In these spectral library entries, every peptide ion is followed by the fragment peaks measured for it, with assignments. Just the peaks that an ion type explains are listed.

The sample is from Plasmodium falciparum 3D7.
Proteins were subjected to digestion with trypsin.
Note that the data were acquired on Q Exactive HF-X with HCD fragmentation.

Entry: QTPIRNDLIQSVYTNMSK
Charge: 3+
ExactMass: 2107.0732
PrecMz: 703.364
mz: [230.115,297.156,315.166,365.185,404.212,404.707,460.753,479.230,520.252,580.275,596.318,624.842,697.358,743.339,808.399,825.413,842.408,921.487,929.446,938.503,939.994,1034.564,1040.477,1051.594,1057.495,1170.581]
intensity: [510,694,342,344,333,142,292,282,150,537,253,199,252,974,691,305,463,999,959,653,688,325,494,520,580,156]
ion: ["b(2)","internal QSV-H2O","internal QSV","y(3)","b(7)-H2O^2+","b(7)-NH3^2+","b(8)-H2O^2+","y(4)","y(9)-H2O^2+","y(5)","internal PIRND","b(11)-H2O^2+","p-H2O^3+","y(6)","b(7)-NH3","b(7)","y(7)","b(8)-NH3","y(8)","b(8)","y(16)^2+","b(9)-NH3","y(9)-NH3","b(9)","y(9)","y(10)"]
Reliability: 0.99

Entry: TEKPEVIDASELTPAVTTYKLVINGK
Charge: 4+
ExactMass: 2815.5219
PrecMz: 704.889
mz: [199.073,199.109,217.083,229.119,231.098,268.166,318.178,326.173,369.215,454.267,456.739,492.258,530.333,568.836,585.290,591.295,643.417,684.359,702.419,752.943,809.486,809.991,912.468,934.571,983.505,1035.630,1052.534,1070.539,1136.671,1199.584,1235.740,1306.788,1403.830]
intensity: [61,76,195,170,158,169,176,222,113,109,165,91,88,58,68,78,127,486,999,448,123,135,255,108,128,178,103,49,462,207,126,52,310]
ion: ["internal SE-H2O","internal TP","internal SE","internal EV","b(2)","internal PAV","y(3)","internal PEV","internal TPAV","internal KPEV","b(8)^2+","b(9)^2+","y(5)","y(10)^2+","b(5)","b(11)-H2O^2+","y(6)","b(6)","y(13)^2+","y(14)^2+","y(15)^2+","y(15)^2+ isotope","b(8)","y(8)","b(9)","y(9)","b(10)-H2O","b(10)","y(10)","b(11)","y(11)","y(12)","y(13)"]
Reliability: 0.99